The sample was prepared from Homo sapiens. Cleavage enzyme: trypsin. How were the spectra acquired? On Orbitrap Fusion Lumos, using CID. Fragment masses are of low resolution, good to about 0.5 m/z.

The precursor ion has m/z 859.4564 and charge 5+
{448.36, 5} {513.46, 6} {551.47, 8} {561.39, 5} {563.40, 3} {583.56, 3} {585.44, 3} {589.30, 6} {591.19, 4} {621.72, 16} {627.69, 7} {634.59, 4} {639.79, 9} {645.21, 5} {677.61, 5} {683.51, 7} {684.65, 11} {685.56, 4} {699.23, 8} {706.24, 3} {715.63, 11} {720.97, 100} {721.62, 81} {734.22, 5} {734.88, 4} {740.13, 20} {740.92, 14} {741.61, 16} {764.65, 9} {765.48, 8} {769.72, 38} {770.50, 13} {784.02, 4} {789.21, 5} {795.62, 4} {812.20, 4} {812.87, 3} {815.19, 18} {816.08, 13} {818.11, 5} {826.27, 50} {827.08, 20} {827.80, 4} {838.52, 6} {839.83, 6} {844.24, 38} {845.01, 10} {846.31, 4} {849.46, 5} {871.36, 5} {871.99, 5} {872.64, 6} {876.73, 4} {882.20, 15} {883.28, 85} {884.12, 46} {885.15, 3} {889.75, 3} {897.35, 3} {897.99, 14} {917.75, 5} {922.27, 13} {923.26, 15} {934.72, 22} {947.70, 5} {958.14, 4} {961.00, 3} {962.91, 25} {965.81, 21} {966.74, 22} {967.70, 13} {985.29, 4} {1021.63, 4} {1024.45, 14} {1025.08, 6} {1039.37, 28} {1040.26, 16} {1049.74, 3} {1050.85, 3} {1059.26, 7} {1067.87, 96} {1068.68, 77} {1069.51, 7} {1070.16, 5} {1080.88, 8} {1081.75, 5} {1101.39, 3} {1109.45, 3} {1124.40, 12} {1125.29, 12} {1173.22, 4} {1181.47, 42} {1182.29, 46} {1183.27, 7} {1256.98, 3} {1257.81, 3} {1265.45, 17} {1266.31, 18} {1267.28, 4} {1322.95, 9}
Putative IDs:
* [TMT6plex]-FQEHLQLQNLGINPANIGFSTLTMESDK[TMT6plex]FIC[Carbamidomethyl]IR 0.99
Share of listed intensity explained: 35%
Bonds covered: 14 of 32
Taxon: Homo sapiens
Precursor neutral mass: 4292.246 Da
Ions assigned: 448.36 [y_3]; 561.39 [y_4]; 684.65 [b_9^2+]; 764.65 [y_10^2+]; 769.72 [b_11^2+]; 815.19 [y_11^2+]; 826.27 [b_12^2+]; 844.24 [y_20^3+]; 883.28 [b_13^2+]; 922.27 [y_13^2+]; 965.81 [y_14^2+]; 1024.45 [b_16^2+]; 1039.37 [y_15^2+]; 1067.87 [y_16^2+]; 1124.40 [y_17^2+]; 1181.47 [y_18^2+]; 1265.45 [y_20^2+]